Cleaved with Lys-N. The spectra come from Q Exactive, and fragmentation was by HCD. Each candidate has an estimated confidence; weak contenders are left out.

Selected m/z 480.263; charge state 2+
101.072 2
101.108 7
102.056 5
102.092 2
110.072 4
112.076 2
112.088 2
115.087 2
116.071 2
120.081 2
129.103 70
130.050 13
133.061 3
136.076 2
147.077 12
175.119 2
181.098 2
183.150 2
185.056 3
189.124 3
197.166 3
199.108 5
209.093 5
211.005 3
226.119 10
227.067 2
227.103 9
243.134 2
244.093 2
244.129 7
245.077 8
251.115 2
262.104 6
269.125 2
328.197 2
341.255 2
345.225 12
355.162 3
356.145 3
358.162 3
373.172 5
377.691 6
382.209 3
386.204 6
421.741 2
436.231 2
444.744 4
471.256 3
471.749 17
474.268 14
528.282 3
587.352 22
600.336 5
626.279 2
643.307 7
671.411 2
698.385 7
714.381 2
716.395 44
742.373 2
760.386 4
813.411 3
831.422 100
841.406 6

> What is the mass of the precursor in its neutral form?
958.511 Da, obtained as 2 × (m/z − 1.00728).

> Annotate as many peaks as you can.
y2 +VA (189.124), y3 +R (345.225), y4 +E (474.268), y5 +L (587.352), y6 +E (716.395), y7 +D (831.422), b2 +KD (244.129), b3 +E (373.172), b6 2+ +LER (386.204), y3-NH3 (328.197), y6-H2O (698.385), y7-H2O (813.411), b2-H2O (226.119), b2-NH3 (227.103), b3-H2O (355.162), b3-NH3 (356.145), b6-NH3 2+ (377.691), a1 (101.108), precursor-H2O 2+ (471.256), precursor-NH3 2+ (471.749), internal DE-H2O (227.067), internal EL (243.134), internal DE (245.077), internal DEL (358.162), internal ELER (528.282), imm. E (102.056), imm. R-NH3 (112.088)

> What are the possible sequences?
KDELERVA (prob. 0.99)

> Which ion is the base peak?
The peak at m/z 831.422 belongs to y7, i.e. the last 7 residues (DELERVA), charge 1+.

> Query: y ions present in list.
y2, y3, y4, y5, y6 and y7.

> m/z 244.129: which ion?
Ion b2 is the peak at m/z 244.129: the first 2 residues (KD), charge 1+.